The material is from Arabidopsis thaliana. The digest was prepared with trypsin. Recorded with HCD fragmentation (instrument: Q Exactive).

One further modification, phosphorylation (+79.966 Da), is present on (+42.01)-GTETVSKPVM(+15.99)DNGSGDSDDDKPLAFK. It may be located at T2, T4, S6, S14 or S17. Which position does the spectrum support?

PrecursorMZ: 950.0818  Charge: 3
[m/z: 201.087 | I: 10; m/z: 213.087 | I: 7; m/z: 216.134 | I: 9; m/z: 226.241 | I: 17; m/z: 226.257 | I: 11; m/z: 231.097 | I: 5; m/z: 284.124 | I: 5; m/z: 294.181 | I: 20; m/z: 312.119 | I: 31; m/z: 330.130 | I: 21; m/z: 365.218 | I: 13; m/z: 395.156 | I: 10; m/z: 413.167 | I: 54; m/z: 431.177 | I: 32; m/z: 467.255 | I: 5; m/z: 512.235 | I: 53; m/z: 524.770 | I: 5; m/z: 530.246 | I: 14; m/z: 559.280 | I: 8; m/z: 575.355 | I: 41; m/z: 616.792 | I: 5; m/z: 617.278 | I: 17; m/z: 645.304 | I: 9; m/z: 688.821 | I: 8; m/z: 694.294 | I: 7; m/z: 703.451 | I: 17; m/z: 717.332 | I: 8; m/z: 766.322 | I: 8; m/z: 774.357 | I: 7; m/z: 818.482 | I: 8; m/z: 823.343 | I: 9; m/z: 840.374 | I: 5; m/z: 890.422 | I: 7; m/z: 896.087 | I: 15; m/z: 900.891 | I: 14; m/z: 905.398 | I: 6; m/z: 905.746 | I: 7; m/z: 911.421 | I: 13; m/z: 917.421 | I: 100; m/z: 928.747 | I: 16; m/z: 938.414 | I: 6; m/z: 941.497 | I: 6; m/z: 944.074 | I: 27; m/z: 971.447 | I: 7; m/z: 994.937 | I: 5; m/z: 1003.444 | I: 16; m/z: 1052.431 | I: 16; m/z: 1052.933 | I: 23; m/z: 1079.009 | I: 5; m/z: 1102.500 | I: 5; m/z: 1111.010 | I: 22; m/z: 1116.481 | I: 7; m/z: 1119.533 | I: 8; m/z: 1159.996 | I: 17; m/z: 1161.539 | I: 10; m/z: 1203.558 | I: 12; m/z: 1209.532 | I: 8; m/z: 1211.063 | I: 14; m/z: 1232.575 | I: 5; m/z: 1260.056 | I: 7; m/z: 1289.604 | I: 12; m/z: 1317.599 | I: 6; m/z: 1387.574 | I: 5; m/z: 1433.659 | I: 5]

The site is S17, that is, (+42.01)-GTETVSKPVM(+15.99)DNGSGDS(+79.97)DDDKPLAFK. The observation of y12²⁺ at 694.294 and y12 at 1387.574 is consistent with S17 and inconsistent with S14. Placement on S17 fits y15²⁺ at 823.343, y19²⁺ at 1052.431 and b11 at 1203.558; placement on S6 does not. Looking at b4 at 431.177, y19²⁺ at 1052.431 and y21²⁺ at 1159.996, the match is with S17, not with T4.

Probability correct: 0.99
Peak identities:
294.181 → y2
365.218 → y3
575.355 → y5
703.451 → y6
818.482 → y7
467.255 → y8²⁺
524.770 → y9²⁺
1387.574 → y12
694.294 → y12²⁺
766.322 → y14²⁺
823.343 → y15²⁺
1052.431 → y19²⁺
1116.481 → y20²⁺
1159.996 → y21²⁺
1209.532 → y22²⁺
1260.056 → y23²⁺
840.374 → y23³⁺
201.087 → b2
330.130 → b3
431.177 → b4
530.246 → b5
617.278 → b6
941.497 → b9
1203.558 → b11
1317.599 → b12
559.280 → y10-H3PO4²⁺
1232.575 → y11-H3PO4
616.792 → y11-H3PO4²⁺
1289.604 → y12-H3PO4
645.304 → y12-H3PO4²⁺
688.821 → y13-H3PO4²⁺
1433.659 → y14-H3PO4
717.332 → y14-H3PO4²⁺
774.357 → y15-H3PO4²⁺
1003.444 → y19-H3PO4²⁺
1111.010 → y21-H3PO4²⁺
1211.063 → y23-H3PO4²⁺
312.119 → b3-H2O
413.167 → b4-H2O
512.235 → b5-H2O
917.421 → prec-H3PO4³⁺
928.747 → prec-CH4SO³⁺
944.074 → prec-H2O³⁺
213.087 → TE-H2O internal
216.134 → SK internal
231.097 → TE internal
1052.933 → y19²⁺ 13C